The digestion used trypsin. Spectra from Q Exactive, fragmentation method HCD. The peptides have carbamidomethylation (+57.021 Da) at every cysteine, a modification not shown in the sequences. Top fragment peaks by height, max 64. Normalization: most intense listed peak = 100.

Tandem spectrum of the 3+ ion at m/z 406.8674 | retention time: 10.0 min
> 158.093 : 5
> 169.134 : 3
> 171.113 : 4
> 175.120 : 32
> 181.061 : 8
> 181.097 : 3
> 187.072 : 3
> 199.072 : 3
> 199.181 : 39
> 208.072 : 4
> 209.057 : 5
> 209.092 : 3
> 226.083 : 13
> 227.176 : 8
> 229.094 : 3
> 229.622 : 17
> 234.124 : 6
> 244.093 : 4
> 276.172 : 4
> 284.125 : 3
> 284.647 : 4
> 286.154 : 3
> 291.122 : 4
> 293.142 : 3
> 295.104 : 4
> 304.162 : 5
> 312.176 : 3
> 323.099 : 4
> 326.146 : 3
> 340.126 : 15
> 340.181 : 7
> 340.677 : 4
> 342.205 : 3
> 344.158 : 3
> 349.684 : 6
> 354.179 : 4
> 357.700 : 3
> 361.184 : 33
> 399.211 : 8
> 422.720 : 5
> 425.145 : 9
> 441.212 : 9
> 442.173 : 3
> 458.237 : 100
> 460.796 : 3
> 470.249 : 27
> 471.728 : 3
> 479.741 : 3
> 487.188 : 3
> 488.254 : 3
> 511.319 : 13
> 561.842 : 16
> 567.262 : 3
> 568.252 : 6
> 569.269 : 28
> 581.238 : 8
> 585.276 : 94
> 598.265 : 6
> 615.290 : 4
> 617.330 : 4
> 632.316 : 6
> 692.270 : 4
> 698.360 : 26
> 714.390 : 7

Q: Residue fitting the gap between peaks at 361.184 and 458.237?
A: Measured gap 97.053 versus residue mass 97.053: a match to proline (P).

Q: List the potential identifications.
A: ENNFKQPGER (near certain, 99%)

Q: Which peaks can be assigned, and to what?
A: 458.237 [y4], 361.184 [y3], 175.120 [y1], 569.269 [y5-NH3], 229.622 [y4++], 340.126 [b3-H2O], 226.083 [b2-H2O], 441.212 [y4-NH3], 714.390 [y6], 422.720 [y7-NH3++], 304.162 [y2], 158.093 [y1-NH3], 284.647 [y5-H2O++], 276.172 [internal FK], 615.290 [b5-H2O], 244.093 [b2], 479.741 [y8-NH3++], 344.158 [y3-NH3], 181.097 [y3++], 357.700 [y6++], 187.072 [internal GE], 284.125 [internal PGE], 229.094 [internal NN], 286.154 [y2-H2O], 488.254 [y8++]

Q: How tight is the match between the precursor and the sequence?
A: That is an error of +1.2 ppm, since the calculated m/z is 406.8669.

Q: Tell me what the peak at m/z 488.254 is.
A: The ion at m/z 488.254 is y8++, corresponding to the last 8 residues (NFKQPGER), charge 2+.

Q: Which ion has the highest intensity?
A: The m/z 458.237 peak is y4, meaning the last 4 residues (PGER), charge 1+.